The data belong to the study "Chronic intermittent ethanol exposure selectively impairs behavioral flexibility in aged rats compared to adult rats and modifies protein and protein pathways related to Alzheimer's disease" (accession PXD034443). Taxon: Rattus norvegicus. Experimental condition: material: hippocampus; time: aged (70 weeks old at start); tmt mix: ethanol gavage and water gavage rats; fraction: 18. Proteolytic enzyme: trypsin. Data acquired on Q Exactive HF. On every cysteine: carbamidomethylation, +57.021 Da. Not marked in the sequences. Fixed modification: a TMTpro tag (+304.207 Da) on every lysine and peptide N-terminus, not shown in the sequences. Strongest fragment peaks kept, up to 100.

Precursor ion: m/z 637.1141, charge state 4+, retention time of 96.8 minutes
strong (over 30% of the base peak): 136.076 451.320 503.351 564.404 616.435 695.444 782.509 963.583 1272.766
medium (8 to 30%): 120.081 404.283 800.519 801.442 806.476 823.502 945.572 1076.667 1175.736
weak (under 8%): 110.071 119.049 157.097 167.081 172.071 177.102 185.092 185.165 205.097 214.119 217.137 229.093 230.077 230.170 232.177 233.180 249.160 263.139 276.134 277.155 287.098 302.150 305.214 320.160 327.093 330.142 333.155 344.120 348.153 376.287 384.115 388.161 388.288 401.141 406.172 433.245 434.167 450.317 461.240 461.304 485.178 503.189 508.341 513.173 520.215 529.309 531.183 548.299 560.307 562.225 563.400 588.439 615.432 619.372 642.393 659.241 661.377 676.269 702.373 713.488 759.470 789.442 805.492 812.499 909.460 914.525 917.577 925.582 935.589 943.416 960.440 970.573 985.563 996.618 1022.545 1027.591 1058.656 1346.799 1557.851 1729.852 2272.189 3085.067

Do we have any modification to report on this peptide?
No, none to report.

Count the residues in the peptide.
18 residues long.

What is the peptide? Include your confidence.
1) VVLPSYLVNGGDGFQMIK (0.99)

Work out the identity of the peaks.
451.32 is y1 +K, 564.40 is y2 +I, 695.44 is y3 +M, 823.50 is y4 +Q, 970.57 is y5 +F, 1027.59 is y6 +G, 404.28 is b1 +V, 503.35 is b2 +V, 616.44 is b3 +L, 713.49 is b4 +P, 800.52 is b5 +S, 963.58 is b6 +Y, 1076.67 is b7 +L, 1175.74 is b8 +V, 1346.80 is b10 +NG, 805.49 is y4-H2O, 806.48 is y4-NH3, 782.51 is b5-H2O, 945.57 is b6-H2O, 1058.66 is b7-H2O, 1557.85 is b13-H2O, 376.29 is a1, 588.44 is a3, 935.59 is a6, 157.10 is int. PS-CO, 167.08 is int. PS-H2O, 172.07 is int. NG, 177.10 is int. GF-CO, 185.09 is int. PS, 205.10 is int. GF, 214.12 is int. VN, 229.09 is int. NGG, 230.08 is int. GGD, 249.16 is int. YL-CO, 276.13 is int. FQ, 277.16 is int. YL, 287.10 is int. GGDG, 330.14 is int. PSY-H2O, 333.16 is int. GFQ, 344.12 is int. NGGD, 348.15 is int. PSY, 461.24 is int. LPSY, 560.31 is int. PSYLV, 120.08 is immonium F, 136.08 is immonium Y, 305.21 is tag ion

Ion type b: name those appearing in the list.
b1, b2, b3, b4, b5, b6, b7, b8 and b10.

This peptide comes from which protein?
5'-nucleotidase (Nt5e, P21588), residues 497 to 514.